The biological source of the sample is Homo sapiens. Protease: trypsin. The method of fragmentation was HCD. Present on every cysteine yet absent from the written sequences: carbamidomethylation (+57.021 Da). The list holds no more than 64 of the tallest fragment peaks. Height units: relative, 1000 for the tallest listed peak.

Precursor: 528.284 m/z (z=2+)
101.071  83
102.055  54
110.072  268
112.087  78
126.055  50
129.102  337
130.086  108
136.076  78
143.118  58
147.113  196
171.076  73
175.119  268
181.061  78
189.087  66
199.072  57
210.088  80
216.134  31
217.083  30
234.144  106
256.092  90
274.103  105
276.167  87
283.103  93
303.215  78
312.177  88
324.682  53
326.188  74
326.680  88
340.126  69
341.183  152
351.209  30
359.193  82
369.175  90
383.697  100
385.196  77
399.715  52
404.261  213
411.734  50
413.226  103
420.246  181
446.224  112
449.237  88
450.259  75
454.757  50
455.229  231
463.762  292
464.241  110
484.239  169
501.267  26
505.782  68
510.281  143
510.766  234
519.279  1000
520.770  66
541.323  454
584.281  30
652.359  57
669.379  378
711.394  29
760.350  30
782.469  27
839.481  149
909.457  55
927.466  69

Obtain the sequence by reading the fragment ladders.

With a charge of 2+, the precursor at m/z 528.284 amounts to 1054.553 Da as a neutral molecule.

y series from the C-terminal end, starting value H2O + H+ (19.018):
y1 147.113: +128.095 = K
y2 303.215: +156.102 = R
y3 404.261: +101.046 = T
y4 541.323: +137.062 = H
y5 669.379: +128.056 = Q
y6 782.469: +113.090 = L/I
y7 839.481: +57.012 = G
Final y -> MH+: 216.08 = a mass that would fit D + T, or E + S

For the b series, read from the N-terminus and start from a proton (1.007):
b2 217.083: +216.076 = a mass that would fit D + T, or E + S
b3 274.103: +57.020 = G
b? 909.457: +635.354 = a stretch of undetermined residues
Going from the last b ion to the whole peptide (MH+ minus water): 128.09 = K

Combined: (216.076 Da)GLQHTRK. These steps give only the mass of each gap. L = Leu or Ile.

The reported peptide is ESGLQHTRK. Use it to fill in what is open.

ES weighs 216.075, for the gap of 216.076.
Peptide mass: 1054.552 Da (calculated).

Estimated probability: 99%
Fragment ions: y1 = 147.113, y2 = 303.215, y3 = 404.261, y4 = 541.323, y5 = 669.379, y6 = 782.469, y7 = 839.481, y7²⁺ = 420.246, y8²⁺ = 463.762, b2 = 217.083, b3 = 274.103, b8 = 909.457, b8²⁺ = 455.229, y1-H2O = 129.102, y1-NH3 = 130.086, y5-NH3 = 652.359, y5-H2O²⁺ = 326.188, y5-NH3²⁺ = 326.680, y7-NH3²⁺ = 411.734, y8-H2O²⁺ = 454.757, b2-H2O = 199.072, b3-H2O = 256.092, b4-H2O = 369.175, b8-H2O²⁺ = 446.224, a1 = 102.055, a2 = 189.087, parent-H2O²⁺ = 519.279, Q immonium = 101.071, H immonium = 110.072, R-NH3 immonium = 112.087